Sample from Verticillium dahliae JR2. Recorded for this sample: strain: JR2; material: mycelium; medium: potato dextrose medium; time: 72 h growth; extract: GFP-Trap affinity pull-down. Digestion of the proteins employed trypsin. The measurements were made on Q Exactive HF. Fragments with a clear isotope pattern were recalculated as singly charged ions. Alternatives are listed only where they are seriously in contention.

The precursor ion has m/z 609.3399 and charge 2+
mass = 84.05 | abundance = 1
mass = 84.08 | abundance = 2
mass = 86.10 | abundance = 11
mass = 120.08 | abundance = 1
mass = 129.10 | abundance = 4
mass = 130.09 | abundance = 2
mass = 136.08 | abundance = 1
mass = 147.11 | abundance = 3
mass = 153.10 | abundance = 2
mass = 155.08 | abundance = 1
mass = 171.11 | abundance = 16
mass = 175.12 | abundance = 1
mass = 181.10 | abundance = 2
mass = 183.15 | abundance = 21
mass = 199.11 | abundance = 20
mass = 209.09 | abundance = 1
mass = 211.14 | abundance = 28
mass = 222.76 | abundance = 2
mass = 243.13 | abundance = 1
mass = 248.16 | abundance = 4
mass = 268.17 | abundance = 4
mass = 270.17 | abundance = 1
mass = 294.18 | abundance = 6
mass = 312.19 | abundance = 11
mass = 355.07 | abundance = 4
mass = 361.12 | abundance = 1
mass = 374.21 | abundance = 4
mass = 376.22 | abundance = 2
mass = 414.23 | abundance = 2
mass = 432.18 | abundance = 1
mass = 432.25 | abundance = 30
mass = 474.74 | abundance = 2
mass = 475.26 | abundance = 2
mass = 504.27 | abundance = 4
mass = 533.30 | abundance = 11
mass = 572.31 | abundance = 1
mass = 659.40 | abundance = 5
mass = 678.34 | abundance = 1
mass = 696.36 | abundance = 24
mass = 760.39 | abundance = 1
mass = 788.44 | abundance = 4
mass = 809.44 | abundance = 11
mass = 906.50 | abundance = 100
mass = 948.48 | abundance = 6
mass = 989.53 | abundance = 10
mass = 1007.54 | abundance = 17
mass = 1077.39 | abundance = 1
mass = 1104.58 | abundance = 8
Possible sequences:
  LPTPLYTPSTK: 99%
Modifications: none | Monoisotopic mass: 1216.6703 Da | Mass error: -4.2 ppm | Intensity explained: 89% | Bond coverage: 9 of 10 | From protein: Phosphoribosylaminoimidazole-succinocarboxamide synthase (BJF96_g3707, A0A2J8C7T3) | Residues: 155-165 | Organism: Verticillium dahliae
Peak assignments:
ion	m/z
y1 +K	147.11
y2 +T	248.16
y4 +PS	432.25
y5 +T	533.30
y6 +Y	696.36
y7 +L	809.44
y8 +P	906.50
y9 +T	1007.54
y9^2	504.27
y10 +P	1104.58
b2 +LP	211.14
b3 +T	312.19
y1-H2O	129.10
y1-NH3	130.09
y4-H2O	414.23
y6-H2O	678.34
y9-H2O	989.53
b3-H2O	294.18
a2	183.15
internal PT-CO	171.11
internal PT-H2O	181.10
internal PT	199.11
internal PLY	374.21
internal PTPLY	572.31
imm(K-NH3)	84.08
imm(L/I)	86.10
imm(Y)	136.08